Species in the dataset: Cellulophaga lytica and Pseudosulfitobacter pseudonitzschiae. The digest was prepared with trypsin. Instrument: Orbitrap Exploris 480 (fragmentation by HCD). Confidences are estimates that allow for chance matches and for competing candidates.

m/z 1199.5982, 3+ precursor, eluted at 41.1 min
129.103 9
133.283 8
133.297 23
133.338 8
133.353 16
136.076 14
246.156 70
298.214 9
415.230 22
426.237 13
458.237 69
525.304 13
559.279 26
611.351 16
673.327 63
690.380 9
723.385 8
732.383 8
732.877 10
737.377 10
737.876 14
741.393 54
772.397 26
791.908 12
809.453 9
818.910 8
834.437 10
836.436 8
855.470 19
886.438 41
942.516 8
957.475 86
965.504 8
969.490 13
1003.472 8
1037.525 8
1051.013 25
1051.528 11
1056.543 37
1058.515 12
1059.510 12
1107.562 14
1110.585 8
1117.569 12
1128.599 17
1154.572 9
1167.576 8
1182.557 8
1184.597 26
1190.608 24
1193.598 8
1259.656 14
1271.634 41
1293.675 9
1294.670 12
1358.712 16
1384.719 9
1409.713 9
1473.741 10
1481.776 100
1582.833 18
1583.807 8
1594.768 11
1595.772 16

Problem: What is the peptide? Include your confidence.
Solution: AGKASPVMLSSVMVDYYGSATPLSQVANVNTPDAR (99%)

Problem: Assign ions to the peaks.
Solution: 246.156 = y2+ | 458.237 = y4+ | 559.279 = y5+ | 673.327 = y6+ | 772.397 = y7+ | 886.438 = y8+ | 957.475 = y9+ | 1056.543 = y10+ | 1184.597 = y11+ | 1271.634 = y12+ | 1384.719 = y13+ | 1481.776 = y14+ | 741.393 = y14++ | 1582.833 = y15+ | 791.908 = y15++ | 415.230 = b5+ | 611.351 = b7+ | 855.470 = b9+ | 942.516 = b10+ | 1128.599 = b12+ | 1259.656 = b13+ | 1358.712 = b14+ | 1473.741 = b15+ | 737.377 = b15++ | 818.910 = b16++ | 1058.515 = b21++ | 1167.576 = y11-NH3+ | 732.383 = y14-H2O++ | 732.877 = y14-NH3++ | 1110.585 = b12-H2O+ | 1154.572 = b23-H2O++ | 1193.598 = p-H2O+++ | 426.237 = int(PLSQ) | 525.304 = int(PLSQV) | 136.076 = imm(Y) | 737.876 = b15++ iso1

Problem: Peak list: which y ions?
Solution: y2, y4, y5, y6, y7, y8, y9, y10, y11, y12, y13, y14 and y15.

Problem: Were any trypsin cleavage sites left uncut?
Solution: The chain stayed uncut after K3, which makes 1.

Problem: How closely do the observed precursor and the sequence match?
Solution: The m/z calculates to 1199.5956, so the error is +2.1 ppm.

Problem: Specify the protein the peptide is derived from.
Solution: Ribosome-recycling factor (frr, F0RC25, Cellulophaga lytica), residues 32 to 66.